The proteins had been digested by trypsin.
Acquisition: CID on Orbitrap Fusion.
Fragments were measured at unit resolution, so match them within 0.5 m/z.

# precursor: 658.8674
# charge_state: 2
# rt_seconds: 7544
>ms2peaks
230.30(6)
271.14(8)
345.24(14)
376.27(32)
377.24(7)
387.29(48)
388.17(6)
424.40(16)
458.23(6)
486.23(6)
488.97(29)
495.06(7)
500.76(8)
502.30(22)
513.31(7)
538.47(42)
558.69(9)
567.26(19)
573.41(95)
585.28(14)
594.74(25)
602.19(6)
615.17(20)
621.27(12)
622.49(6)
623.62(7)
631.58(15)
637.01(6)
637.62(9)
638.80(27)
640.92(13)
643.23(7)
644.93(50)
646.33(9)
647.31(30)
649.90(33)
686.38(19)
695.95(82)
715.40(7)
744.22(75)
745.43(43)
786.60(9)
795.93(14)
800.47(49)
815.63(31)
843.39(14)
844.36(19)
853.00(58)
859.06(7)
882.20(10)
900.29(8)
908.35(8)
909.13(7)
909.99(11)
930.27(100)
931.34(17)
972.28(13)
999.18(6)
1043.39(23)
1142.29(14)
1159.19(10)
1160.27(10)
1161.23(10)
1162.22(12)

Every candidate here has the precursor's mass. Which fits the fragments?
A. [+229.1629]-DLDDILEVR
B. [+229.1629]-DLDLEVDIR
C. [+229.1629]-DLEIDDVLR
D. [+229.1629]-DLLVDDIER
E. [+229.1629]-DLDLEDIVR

Result: E, [+229.1629]-DLDLEDIVR.

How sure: 99%
Peak identities: 345.24 (b1), 387.29 (y3), 388.17 (y3 M+1), 458.23 (b2), 502.30 (y4), 573.41 (b3), 631.58 (y5), 649.90 (precursor-18^2+), 686.38 (b4), 744.22 (y6), 815.63 (b5), 930.27 (b6), 931.34 (b6 M+1), 972.28 (y8), 1043.39 (b7)